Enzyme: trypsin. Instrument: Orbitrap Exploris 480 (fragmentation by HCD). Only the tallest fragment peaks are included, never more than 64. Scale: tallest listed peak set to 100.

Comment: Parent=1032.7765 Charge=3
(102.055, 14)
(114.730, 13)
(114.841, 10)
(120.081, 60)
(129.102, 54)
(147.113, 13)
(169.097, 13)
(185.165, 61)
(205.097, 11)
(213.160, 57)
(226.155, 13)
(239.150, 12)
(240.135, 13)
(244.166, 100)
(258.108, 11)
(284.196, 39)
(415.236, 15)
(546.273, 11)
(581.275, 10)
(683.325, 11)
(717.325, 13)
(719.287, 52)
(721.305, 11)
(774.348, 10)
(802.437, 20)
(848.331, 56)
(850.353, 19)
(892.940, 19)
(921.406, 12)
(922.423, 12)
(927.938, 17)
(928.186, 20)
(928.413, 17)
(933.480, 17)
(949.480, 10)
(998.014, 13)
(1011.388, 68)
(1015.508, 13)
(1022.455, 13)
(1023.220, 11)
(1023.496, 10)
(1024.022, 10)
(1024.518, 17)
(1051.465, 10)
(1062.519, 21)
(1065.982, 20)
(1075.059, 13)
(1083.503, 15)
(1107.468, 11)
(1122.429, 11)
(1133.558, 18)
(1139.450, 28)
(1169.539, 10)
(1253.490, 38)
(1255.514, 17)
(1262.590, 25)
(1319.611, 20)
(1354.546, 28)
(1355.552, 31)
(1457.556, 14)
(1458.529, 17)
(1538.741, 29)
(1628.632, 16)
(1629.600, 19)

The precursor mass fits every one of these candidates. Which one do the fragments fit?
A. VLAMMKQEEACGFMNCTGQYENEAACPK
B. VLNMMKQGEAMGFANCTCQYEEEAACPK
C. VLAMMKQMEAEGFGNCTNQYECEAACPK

C
Totals of matched b and y ions: 7 for A, 3 for B and 16 for C.

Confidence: 99%
Annotated peaks: 102.055 immonium E | 120.081 immonium F | 129.102 y1-H2O | 147.113 y1 | 185.165 a2 | 213.160 b2 | 226.155 y2-H2O | 244.166 y2 | 258.108 AEG internal | 284.196 b3 | 415.236 b4 | 546.273 b5 | 721.305 y7 | 802.437 b7 | 850.353 y8 | 921.406 b17++ | 933.480 b8 | 1062.519 b9 | 1133.558 b10 | 1139.450 y21-NH3++ | 1255.514 y11 | 1262.590 b11 | 1319.611 b12